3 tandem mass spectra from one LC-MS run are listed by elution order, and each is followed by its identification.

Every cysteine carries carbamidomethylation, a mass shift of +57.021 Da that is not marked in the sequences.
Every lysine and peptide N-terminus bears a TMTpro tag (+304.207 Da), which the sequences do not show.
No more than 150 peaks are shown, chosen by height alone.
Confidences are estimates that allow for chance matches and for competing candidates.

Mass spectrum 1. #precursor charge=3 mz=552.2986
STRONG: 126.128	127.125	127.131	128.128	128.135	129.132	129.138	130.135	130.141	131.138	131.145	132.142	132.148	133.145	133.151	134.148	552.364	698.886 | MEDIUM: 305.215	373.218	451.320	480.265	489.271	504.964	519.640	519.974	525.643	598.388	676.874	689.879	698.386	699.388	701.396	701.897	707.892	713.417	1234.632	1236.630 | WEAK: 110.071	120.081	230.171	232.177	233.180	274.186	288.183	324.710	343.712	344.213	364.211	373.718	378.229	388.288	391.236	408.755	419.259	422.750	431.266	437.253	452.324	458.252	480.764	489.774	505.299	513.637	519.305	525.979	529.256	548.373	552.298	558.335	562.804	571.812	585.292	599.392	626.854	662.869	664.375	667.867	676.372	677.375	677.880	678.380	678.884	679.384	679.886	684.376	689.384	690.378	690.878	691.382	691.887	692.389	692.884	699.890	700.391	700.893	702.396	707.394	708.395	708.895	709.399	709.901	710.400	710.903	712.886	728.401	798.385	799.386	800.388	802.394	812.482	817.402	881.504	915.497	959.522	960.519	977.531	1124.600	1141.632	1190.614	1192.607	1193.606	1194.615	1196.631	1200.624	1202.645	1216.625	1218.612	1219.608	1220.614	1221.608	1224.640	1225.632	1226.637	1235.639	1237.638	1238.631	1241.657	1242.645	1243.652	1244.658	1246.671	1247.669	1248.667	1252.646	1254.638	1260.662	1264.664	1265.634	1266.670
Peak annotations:
y1 451.320
y2 598.388
y3 713.417
y4 812.482
y7 1236.630
b1 419.259
b2²⁺ 288.183
b6²⁺ 529.256
y5-H3PO4 881.504
y7-H2O 1218.612
b2-NH3 558.335
b4-H3PO4²⁺ 373.218
b5-H3PO4²⁺ 422.750
b6-H3PO4 959.522
b6-H3PO4²⁺ 480.265
precursor-H3PO4³⁺ 519.640
precursor³⁺ 552.298
imm. F 120.081
whole tag 305.215
reporter 126.128
reporter 127.125
reporter 127.131
reporter 128.128
reporter 128.135
reporter 129.132
reporter 129.138
reporter 130.135
reporter 130.141
reporter 131.138
reporter 131.145
reporter 132.142
reporter 132.148
reporter 133.145
reporter 133.151
reporter 134.148
b4-H3PO4²⁺ M+1 373.718
y1 M+1 452.324
b6-H3PO4²⁺ M+1 480.764
precursor-H3PO4³⁺ M+1 519.974
y2 M+1 599.392
b6-H3PO4 M+1 960.519
y7-H2O M+1 1219.608
y7-H2O M+2 1220.614
y7-H2O M+3 1221.608
y7 M+1 1237.638
Best hit: NRTS(ph)VDFK (good, 85%) or NRT(ph)SVDFK (speculative, 10%)
The fragments leave the site open.
Cleavages seen: 6 of 7; Taxon: Homo sapiens; Neutral mass: 1653.874 Da; Residues whose order the peaks leave open: T3-S4

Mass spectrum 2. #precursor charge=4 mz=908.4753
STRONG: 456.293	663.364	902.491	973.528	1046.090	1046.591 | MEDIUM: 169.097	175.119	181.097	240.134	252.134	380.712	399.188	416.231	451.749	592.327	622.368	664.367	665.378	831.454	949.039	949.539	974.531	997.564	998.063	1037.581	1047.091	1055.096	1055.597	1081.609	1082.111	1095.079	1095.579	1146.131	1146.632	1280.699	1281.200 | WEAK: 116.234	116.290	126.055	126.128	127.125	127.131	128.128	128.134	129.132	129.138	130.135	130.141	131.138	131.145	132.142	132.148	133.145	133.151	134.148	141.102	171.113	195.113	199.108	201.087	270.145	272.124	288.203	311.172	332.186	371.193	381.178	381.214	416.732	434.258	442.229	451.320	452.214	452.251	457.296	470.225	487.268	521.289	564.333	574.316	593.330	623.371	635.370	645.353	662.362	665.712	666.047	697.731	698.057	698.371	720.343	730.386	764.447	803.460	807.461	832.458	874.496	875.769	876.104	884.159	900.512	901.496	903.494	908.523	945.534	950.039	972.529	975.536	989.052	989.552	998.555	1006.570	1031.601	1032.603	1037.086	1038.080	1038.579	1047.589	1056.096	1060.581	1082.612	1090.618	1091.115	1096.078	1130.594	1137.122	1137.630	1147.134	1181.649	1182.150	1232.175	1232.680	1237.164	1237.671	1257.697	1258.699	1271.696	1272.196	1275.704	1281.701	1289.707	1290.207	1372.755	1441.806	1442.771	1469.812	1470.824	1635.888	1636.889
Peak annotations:
y1 175.119
y2 288.203
y4 456.293
y6 720.343
y20²⁺ 1095.079
y20³⁺ 730.386
y21²⁺ 1130.594
b1 434.258
b2 521.289
b3 592.327
b4 663.364
b6 831.454
b7 902.491
b8 973.528
y6-H3PO4 622.368
y10-H3PO4 1031.601
y12-H3PO4 1257.697
y15-H3PO4²⁺ 807.461
y17-H3PO4²⁺ 900.512
y18-H3PO4²⁺ 949.039
y19-H3PO4²⁺ 997.564
y20-H3PO4²⁺ 1046.090
y21-H3PO4²⁺ 1081.609
y22-H3PO4²⁺ 1146.131
y23-H3PO4²⁺ 1181.649
y24-H3PO4²⁺ 1232.175
y25-H3PO4²⁺ 1280.699
b3-H2O 574.316
b4-H2O 645.353
a3 564.333
a4 635.370
a6 803.460
a7 874.496
a8 945.534
internal-AP-CO 141.102
internal-AP 169.097
internal-PT-CO 171.113
internal-PT-H2O 181.097
internal-PP 195.113
internal-PT 199.108
internal-AE 201.087
internal-AAP 240.134
internal-APT-H2O 252.134
internal-APT 270.145
internal-AEA 272.124
internal-AAPA 311.172
internal-PPSV 381.214
internal-PTAE 399.188
internal-PEPQ 452.214
internal-PTAEA 470.225
reporter 126.128
reporter 127.125
reporter 127.131
reporter 128.128
reporter 128.134
reporter 129.132
reporter 129.138
reporter 130.135
reporter 130.141
reporter 131.138
reporter 131.145
reporter 132.142
reporter 132.148
reporter 133.145
reporter 133.151
reporter 134.148
y4 M+1 457.296
b3 M+1 593.330
y6-H3PO4 M+1 623.371
b4 M+1 664.367
b6 M+1 832.458
b7 M+1 903.494
y18-H3PO4²⁺ M+1 949.539
y18-H3PO4²⁺ M+2 950.039
b8 M+1 974.531
b8 M+2 975.536
y19-H3PO4²⁺ M+1 998.063
y10-H3PO4 M+1 1032.603
y20-H3PO4²⁺ M+1 1046.591
y20-H3PO4²⁺ M+2 1047.091
y20-H3PO4²⁺ M+3 1047.589
y21-H3PO4²⁺ M+1 1082.111
y21-H3PO4²⁺ M+2 1082.612
y20²⁺ M+1 1095.579
y20²⁺ M+2 1096.078
y22-H3PO4²⁺ M+1 1146.632
y22-H3PO4²⁺ M+2 1147.134
y23-H3PO4²⁺ M+1 1182.150
y24-H3PO4²⁺ M+1 1232.680
y12-H3PO4 M+1 1258.699
y25-H3PO4²⁺ M+1 1281.200
y25-H3PO4²⁺ M+2 1281.701
Best hit: ESAAPAAAPTAEAPPPSVVTRPEPQALPS(ph)PAIR (firm, 99%)
Cleavages seen: 13 of 32; Taxon: Homo sapiens; Neutral mass: 3629.872 Da; Residues whose order the peaks leave open: P5-A6, P9-E12, P14-L27, P28-S29, P30-A31

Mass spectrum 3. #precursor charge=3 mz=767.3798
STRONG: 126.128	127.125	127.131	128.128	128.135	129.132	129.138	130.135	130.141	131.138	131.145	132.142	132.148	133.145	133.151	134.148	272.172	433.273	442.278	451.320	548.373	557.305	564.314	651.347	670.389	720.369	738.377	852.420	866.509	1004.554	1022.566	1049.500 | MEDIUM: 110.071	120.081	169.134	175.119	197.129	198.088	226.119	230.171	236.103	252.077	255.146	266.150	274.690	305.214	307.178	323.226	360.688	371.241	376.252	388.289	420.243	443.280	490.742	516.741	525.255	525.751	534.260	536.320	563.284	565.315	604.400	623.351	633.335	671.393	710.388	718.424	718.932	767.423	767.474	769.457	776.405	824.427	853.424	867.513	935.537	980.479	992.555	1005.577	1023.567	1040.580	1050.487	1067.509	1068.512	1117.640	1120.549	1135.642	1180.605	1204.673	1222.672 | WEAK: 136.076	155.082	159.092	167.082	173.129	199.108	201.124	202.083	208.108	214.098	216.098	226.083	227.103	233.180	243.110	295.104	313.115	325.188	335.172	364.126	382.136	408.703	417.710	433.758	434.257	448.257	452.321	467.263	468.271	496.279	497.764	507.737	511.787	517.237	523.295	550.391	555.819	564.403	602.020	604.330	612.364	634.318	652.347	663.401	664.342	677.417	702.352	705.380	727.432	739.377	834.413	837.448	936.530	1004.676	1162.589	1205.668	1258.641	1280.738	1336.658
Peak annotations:
y1 175.119
y2 272.172
y3 371.241
y4 442.278
y5 557.305
y6 670.389
y7 769.457
y8 866.509
y8²⁺ 433.758
y10 1120.549
b1 376.252
b2 433.273
b3 564.314
b4 651.347
b5 738.377
b6 852.420
b7 980.479
b8 1067.509
b9 1180.605
y2-NH3 255.146
y9-H3PO4 935.537
y9-H3PO4²⁺ 468.271
y10-H3PO4 1022.566
y10-H3PO4²⁺ 511.787
y11-H3PO4 1135.642
y12-H3PO4 1222.672
y15-H3PO4²⁺ 776.405
b4-H2O 633.335
b5-H2O 720.369
b6-H2O 834.413
b8-H2O 1049.500
b8-NH3 1050.487
b9-H2O 1162.589
b11-H3PO4 1336.658
a3 536.320
a4 623.351
a5 710.388
a6 824.427
internal-PV-CO 169.134
internal-SI-CO 173.129
internal-PV 197.129
internal-QS-H2O 198.088
internal-SI 201.124
internal-SN 202.083
internal-QS 216.098
internal-NQ 243.110
internal-S(ph)PV 364.126
internal-PVLDA 496.279
whole tag 305.214
reporter 126.128
reporter 127.125
reporter 127.131
reporter 128.128
reporter 128.135
reporter 129.132
reporter 129.138
reporter 130.135
reporter 130.141
reporter 131.138
reporter 131.145
reporter 132.142
reporter 132.148
reporter 133.145
reporter 133.151
reporter 134.148
y8²⁺ M+1 434.257
y4 M+1 443.280
b3 M+1 565.315
b4 M+1 652.347
y6 M+1 671.393
b5 M+1 739.377
b6 M+1 853.424
y8 M+1 867.513
y10-H3PO4 M+1 1023.567
b8 M+1 1068.512
Best hit: AGMSSNQSISS(ph)PVLDAVPR (firm, 98%)
Cleavages seen: 17 of 18; Taxon: Homo sapiens; Neutral mass: 2299.118 Da; Residues whose order the peaks leave open: S10-S11

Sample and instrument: The sample material stems from Homo sapiens. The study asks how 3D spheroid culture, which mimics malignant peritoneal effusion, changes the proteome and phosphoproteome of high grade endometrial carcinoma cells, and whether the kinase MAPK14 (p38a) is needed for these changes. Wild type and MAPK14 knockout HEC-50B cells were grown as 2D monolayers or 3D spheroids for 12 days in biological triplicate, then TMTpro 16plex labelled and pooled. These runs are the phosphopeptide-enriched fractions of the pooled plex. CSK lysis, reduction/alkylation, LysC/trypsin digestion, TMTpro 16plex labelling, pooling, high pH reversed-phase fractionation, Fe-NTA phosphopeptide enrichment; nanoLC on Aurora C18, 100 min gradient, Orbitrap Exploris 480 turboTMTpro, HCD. Sample conditions: strain: HEC-50B; material: cells; time: 12 days culture; extract: phosphopeptides (Fe-NTA enrichment); mixed conditions: wild type and MAPK14 knockout, 2D monolayer and 3D spheroid; fraction: 3. The peptides result from digestion with trypsin. How were the spectra acquired? On Orbitrap Exploris 480, using HCD.